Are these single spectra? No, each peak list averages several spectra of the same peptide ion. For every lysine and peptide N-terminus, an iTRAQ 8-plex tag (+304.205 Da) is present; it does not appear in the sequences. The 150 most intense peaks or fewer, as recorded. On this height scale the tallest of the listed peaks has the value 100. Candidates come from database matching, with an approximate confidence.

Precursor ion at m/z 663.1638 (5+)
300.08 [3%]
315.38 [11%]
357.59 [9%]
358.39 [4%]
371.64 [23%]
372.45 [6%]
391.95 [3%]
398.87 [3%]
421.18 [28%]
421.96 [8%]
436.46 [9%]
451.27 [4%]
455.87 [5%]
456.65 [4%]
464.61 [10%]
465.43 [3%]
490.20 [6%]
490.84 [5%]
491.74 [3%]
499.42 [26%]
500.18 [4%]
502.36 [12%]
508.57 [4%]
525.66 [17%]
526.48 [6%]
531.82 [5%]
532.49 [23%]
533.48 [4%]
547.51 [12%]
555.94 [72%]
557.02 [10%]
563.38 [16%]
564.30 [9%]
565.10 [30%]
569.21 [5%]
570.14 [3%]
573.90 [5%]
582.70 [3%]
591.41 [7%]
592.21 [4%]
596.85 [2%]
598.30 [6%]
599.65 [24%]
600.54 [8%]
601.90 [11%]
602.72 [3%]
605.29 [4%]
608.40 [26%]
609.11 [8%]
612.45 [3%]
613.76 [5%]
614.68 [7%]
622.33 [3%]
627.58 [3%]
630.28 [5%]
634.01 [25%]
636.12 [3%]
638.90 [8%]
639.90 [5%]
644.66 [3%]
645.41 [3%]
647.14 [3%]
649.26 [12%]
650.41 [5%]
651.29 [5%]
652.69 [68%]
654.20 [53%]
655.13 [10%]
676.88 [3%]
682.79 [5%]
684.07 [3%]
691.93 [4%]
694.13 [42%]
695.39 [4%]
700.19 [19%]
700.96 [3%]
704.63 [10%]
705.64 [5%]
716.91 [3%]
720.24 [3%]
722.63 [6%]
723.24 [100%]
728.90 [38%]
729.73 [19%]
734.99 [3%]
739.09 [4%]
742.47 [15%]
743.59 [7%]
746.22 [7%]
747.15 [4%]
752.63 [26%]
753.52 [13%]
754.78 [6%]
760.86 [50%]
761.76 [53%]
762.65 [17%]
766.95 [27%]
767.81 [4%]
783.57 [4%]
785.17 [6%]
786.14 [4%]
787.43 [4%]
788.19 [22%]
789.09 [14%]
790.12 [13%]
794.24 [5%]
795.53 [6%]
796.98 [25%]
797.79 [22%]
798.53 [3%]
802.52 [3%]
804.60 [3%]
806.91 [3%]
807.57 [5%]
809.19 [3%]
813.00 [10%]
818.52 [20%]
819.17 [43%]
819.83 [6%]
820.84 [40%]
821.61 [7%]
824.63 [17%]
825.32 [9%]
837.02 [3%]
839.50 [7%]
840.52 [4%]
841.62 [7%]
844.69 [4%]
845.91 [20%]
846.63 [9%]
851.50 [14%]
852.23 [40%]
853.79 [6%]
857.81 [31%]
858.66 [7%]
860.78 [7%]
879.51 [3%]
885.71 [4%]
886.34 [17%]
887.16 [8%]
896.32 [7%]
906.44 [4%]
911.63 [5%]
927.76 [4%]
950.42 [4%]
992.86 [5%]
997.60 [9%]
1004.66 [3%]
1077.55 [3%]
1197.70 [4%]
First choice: LNPLVSSLSLYDIANTPGVAADVGHINTR
Est. probability: 98%
Modified residues: only the fixed ones; Formula: C139[13C]7H239N40[15N]O46; Share of listed intensity explained: 16%; Backbone bonds with an ion: 8 of 28
Matched peaks: 654.20 y13^2, 704.63 y14^2, 761.76 y15^2, 796.98 y16^2, 728.90 y21^3, 857.81 y25^3, 532.49 b2, 742.47 b4, 841.62 b5, 997.60 b7-H2O, 824.63 y24^3 or b5-NH3, 533.48 b2 iso1, 743.59 b4 iso1

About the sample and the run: Biological source: Arabidopsis thaliana. Tandem mass spectra were obtained by CID. Low-resolution MS/MS; allow 0.5 m/z on fragment masses.